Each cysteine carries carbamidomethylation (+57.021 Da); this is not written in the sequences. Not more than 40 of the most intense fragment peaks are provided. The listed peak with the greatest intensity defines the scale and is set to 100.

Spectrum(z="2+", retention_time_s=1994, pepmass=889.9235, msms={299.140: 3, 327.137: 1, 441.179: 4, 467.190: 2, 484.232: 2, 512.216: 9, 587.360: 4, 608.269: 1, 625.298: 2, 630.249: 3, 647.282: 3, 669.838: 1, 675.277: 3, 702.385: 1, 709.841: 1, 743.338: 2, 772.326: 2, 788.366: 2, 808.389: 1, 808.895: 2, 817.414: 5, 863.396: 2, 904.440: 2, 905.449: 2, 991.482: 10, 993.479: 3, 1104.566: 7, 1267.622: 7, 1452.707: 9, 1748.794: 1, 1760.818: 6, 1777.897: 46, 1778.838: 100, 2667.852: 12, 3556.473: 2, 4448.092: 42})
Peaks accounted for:
y5: 587.360
y6 +D: 702.385
y7 +D: 817.414
y8 +S: 904.440
y9 +S: 991.482
y10 +L: 1104.566
y11 +Y: 1267.622
y12²⁺ +A: 669.838
y13 +N: 1452.707
y14²⁺ +Y: 808.389
b2 +YY: 327.137
b3 +N: 441.179
b4 +A: 512.216
b5 +Y: 675.277
b6 +L: 788.366
a2: 299.140
a5: 647.282
precursor: 1778.838
y8+i: 905.449
Peptide: YYNAYLSSDDGNIRK
Match confidence: 99%
Formula: C78H115N21O27
Calculated mass: 1777.8271 Da
Matched intensity: 57%
Neutral mass: 1777.832 Da
Order not fixed by the main ion series: G11-K15

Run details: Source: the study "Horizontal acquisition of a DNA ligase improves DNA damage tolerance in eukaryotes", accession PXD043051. Derived from Adineta vaga. Sample conditions: material: whole animal soluble protein extract. Digestion enzyme: trypsin. Source instrument: timsTOF Pro.